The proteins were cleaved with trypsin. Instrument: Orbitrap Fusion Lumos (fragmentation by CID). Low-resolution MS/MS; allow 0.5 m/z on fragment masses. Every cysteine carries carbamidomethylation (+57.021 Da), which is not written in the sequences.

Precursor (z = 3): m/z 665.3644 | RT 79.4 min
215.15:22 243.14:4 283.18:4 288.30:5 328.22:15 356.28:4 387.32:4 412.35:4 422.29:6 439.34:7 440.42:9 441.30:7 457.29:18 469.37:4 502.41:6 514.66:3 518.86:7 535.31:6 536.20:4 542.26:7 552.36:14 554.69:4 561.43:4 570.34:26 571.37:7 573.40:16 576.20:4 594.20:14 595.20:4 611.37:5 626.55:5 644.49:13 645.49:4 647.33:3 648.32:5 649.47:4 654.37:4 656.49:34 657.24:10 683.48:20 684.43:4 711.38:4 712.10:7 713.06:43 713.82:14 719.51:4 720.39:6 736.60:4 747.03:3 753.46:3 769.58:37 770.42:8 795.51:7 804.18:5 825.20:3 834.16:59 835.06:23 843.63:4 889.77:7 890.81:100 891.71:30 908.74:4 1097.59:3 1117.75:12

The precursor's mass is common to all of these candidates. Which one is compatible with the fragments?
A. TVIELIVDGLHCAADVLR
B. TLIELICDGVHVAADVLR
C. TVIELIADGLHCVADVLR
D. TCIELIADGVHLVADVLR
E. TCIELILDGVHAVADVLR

Final answer: B, TLIELICDGVHVAADVLR. Ion matches (b and y): 9 for A, 23 for B, 10 for C, 7 for D and 12 for E.

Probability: 99%
Labelled peaks: b2 at 215.15, y2 at 288.30, b3 at 328.22, y3 at 387.32, b4-H2O at 439.34, b4 at 457.29, y4 at 502.41, y10^2+ at 518.86, b5-H2O at 552.36, b5 at 570.34, b5 isotope at 571.37, y5 at 573.40, y16^3+ at 594.20, y6 at 644.49, y6 isotope at 645.49, y12^2+ at 656.49, b6 at 683.48, b6 isotope at 684.43, b13^2+ at 711.38, y13^2+ at 713.06, b14^2+ at 747.03, y14^2+ at 769.58, y15^2+ at 834.16, b7 at 843.63, y16^2+ at 890.81